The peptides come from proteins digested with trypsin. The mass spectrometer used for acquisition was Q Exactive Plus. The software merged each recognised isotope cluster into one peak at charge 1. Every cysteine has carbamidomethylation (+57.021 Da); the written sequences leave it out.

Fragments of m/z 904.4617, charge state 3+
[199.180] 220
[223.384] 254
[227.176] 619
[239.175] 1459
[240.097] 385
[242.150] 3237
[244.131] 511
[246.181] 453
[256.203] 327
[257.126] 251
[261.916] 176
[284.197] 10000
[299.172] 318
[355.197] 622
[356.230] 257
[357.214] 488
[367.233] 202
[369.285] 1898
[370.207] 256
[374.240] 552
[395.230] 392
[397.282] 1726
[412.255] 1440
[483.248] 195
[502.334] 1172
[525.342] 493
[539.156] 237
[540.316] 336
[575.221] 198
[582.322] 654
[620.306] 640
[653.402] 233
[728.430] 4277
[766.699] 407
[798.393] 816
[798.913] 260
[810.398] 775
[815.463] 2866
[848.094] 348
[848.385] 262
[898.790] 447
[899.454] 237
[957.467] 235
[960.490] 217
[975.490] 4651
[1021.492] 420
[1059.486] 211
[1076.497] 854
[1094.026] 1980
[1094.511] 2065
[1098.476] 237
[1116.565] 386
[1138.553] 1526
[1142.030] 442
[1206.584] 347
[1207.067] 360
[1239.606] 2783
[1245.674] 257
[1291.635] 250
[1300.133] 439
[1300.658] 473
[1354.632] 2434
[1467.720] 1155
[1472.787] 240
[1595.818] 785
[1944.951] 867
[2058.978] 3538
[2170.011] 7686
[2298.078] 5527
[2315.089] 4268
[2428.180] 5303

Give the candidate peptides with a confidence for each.
IGILQQNSFDKIDTYCSPEKQVK
Chance of being right: 99%

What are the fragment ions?
199.180 = int(IL-CO); 227.176 = int(IL); 242.150 = int(LQ); 244.131 = int(DK); 246.181 = y(2); 256.203 = a(3); 257.126 = int(QQ); 284.197 = b(3); 355.197 = int(PEK); 356.230 = y(3)-H2O; 357.214 = y(3)-NH3; 369.285 = a(4); 370.207 = int(LQQ); 374.240 = y(3); 397.282 = b(4); 412.255 = int(GILQ); 502.334 = y(4); 525.342 = b(5); 582.322 = int(PEKQV); 620.306 = y(10)^2; 653.402 = b(6); 728.430 = y(6); 815.463 = y(7); 898.790 = precursor-NH3^3; 975.490 = y(8); 1021.492 = y(17)-NH3^2; 1094.026 = y(18)^2; 1116.565 = b(10); 1138.553 = y(9); 1239.606 = y(10); 1354.632 = y(11); 1467.720 = y(12); 1472.787 = b(13); 1595.818 = y(13); 1944.951 = y(16); 2058.978 = y(17); 2170.011 = y(18)-NH3; 2298.078 = y(19)-NH3; 2315.089 = y(19); 2428.180 = y(20)